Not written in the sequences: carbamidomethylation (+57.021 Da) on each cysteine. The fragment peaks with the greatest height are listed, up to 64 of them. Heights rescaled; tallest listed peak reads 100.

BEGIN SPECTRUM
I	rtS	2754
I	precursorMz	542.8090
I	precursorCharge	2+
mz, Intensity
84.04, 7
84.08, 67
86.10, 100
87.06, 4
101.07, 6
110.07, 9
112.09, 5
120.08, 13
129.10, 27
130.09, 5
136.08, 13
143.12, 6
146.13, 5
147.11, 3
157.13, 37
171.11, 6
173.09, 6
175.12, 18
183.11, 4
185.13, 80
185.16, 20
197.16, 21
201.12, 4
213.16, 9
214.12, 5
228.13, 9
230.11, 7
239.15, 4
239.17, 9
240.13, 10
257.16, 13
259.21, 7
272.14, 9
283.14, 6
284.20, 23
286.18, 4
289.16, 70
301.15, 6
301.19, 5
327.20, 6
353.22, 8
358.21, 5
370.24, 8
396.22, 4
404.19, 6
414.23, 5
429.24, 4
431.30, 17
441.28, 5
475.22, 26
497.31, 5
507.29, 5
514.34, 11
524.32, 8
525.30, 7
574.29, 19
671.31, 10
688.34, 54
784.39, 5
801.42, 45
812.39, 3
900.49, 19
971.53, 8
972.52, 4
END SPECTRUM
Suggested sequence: LAVLNVADNR
Probability correct: 0.99
Monoisotopic mass: 1083.6037 Da; Precursor error: -0.2 ppm; Intensity explained: 62%; Backbone bonds with an ion: 9 of 9; Observed mass: 1083.603 Da
Annotation:
175.12	y1+ +R
289.16	y2+ +N
404.19	y3+ +D
475.22	y4+ +A
574.29	y5+ +V
688.34	y6+ +N
801.42	y7+ +L
900.49	y8+ +V
971.53	y9+ +A
185.13	b2+ +LA
284.20	b3+ +V
272.14	y2-NH3+
671.31	y6-NH3+
784.39	y7-NH3+
157.13	a2+
143.12	AV-CO internal
171.11	AV internal
185.16	VL-CO internal
213.16	VL internal
214.12	NV internal
228.13	LN internal
327.20	VLN internal
86.10	immonium L/I
87.06	immonium N
112.09	immonium R-NH3

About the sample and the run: Protease: trypsin. Spectra were recorded on Q Exactive using HCD fragmentation.